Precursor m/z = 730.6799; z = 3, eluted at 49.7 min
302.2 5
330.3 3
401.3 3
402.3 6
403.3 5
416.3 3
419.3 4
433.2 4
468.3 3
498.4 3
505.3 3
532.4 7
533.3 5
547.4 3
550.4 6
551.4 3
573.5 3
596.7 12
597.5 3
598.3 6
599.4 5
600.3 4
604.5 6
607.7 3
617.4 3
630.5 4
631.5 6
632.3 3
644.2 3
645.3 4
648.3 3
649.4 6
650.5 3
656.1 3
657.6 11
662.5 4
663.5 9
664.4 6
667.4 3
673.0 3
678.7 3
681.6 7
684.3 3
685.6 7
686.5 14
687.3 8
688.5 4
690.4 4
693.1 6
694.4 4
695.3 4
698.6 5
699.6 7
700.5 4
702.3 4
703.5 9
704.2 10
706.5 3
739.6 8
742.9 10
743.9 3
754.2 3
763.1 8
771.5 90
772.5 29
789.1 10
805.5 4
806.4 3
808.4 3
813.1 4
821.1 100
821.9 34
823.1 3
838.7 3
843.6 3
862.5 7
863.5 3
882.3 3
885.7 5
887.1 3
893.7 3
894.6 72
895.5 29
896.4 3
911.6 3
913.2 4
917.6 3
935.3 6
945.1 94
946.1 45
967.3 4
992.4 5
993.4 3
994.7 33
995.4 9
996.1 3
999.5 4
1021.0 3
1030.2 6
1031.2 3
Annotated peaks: 882.3 (y(6)); 995.4 (y(7)); 742.9 (y(11)^2); 771.5 (y(12)^2); 821.1 (y(13)^2); 894.6 (y(14)^2); 596.7 (y(14)^3); 945.1 (y(15)^2); 994.7 (y(16)^2); 663.5 (y(16)^3); 302.2 (b(3)); 649.4 (b(6)); 657.6 (y(16)-18^3); 650.5 (b(6) iso1)
Suggested sequence: MAVTFVGNNTC[Carbamidomethyl]IQEM[Oxidation]FRR
Match probability: 99%
Mods: carbamidomethylation on C11 and oxidation on M15 | Monoisotopic mass: 2189.0180 Da | Mass error: -0.1 ppm | Bond coverage: 8 of 17 | Observed mass: 2189.018 Da | Order not fixed by the main ion series: M1-A2, N8-C11, Q13-R18

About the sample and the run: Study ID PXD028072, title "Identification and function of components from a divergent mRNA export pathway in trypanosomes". Sample source (organism): Trypanosoma cruzi Dm28c. The sample: strain: Dm28c; genotype: wild type. Digestion enzyme: trypsin. Measured on LTQ Orbitrap XL ETD. MS2 resolution: low (0.5 m/z tolerance).